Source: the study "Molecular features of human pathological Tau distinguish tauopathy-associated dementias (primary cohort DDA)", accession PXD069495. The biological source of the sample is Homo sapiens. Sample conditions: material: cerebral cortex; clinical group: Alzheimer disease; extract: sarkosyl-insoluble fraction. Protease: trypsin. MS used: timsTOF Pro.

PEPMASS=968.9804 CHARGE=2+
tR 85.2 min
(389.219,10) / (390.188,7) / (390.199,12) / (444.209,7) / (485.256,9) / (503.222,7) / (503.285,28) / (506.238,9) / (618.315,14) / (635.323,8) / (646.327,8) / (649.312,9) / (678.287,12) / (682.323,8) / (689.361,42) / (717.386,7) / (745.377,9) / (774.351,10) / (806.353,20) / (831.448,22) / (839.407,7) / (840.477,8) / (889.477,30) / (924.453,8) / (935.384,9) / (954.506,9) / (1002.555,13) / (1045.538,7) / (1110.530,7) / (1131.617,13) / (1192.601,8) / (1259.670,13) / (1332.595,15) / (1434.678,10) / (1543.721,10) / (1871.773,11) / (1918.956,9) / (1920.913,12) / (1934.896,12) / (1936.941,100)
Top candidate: FLQDC[Propionamide]QELSLWINEK
Confidence: very high
PTMs: propionamide on C5 | Calculated mass: 1935.9400 Da | Precursor mass error: +3.2 ppm | Share of listed intensity explained: 55% | Backbone bonds with an ion: 8 of 14
Interpreted peaks:
b3	389.219
y3	390.199
y4	503.285
b5	678.287
y5	689.361
b6	806.353
y7	889.477
b7	935.384
y8	1002.555
y9	1131.617
y10	1259.670
b11	1434.678
p	1936.941